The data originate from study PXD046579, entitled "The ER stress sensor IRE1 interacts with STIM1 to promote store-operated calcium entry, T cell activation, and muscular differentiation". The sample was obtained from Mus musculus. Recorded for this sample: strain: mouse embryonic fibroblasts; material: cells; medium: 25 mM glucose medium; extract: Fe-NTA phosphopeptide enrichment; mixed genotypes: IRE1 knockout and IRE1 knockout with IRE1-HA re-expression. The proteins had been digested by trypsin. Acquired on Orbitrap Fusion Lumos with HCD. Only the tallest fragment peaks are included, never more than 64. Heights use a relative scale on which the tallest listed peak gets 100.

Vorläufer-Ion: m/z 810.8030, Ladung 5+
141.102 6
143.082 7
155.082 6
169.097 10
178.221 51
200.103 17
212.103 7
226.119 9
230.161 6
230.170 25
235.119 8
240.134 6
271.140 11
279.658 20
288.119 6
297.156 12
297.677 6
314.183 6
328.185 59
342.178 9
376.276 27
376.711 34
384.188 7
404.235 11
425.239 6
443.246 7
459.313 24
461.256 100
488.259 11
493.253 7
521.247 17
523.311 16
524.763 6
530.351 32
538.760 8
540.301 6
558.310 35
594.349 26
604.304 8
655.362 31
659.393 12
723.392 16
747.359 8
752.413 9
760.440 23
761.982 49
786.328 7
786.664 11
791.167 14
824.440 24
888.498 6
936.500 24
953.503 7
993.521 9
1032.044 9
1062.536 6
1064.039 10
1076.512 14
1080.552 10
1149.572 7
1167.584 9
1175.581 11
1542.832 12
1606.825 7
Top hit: [+229.1629]-SSGPPPPSGSSGSEAAAGAAAPASQHPATGTGAVQTEAM[+15.9949]K[+229.1629] (good, 90%)
Modifications: a TMT 6/10/11-plex tag on the N-terminus, oxidation on M39 and a TMT 6/10/11-plex tag on K40
Molecular formula: C163[13C]8H275N47[15N]2O62S
Monoisotopic mass: 4048.9802 Da
Error: -0.4 ppm
Cleavages seen: 16 of 39
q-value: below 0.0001
Residues the ladder does not order: S1-S2, P7-S8, G12-A21, P22-H26, P27-Q35
Peak assignments:
461.256  b3
558.310  b4
530.351  y3-CH4SO
655.362  b5
376.276  y1
594.349  y3
230.170  cleaved tag
459.313  y2-CH4SO
824.440  y5
936.500  b8
760.440  y5-CH4SO
521.247  int. PASQH
200.103  int. AAG
523.311  y2
723.392  y4
659.393  y4-CH4SO
1542.832  y14-CH4SO
271.140  int. AAAG
404.235  b2
1080.552  b10
1064.039  y19++
993.521  b9
752.413  b6
1032.044  y19-CH4SO++
1167.584  b11
384.188  int. PASQ
443.246  b3-H2O
1149.572  b11-H2O
1606.825  y14
540.301  b4-H2O
240.134  int. AAP
888.498  y6-CH4SO
1062.536  b10-H2O
288.119  int. SEA
297.677  y3++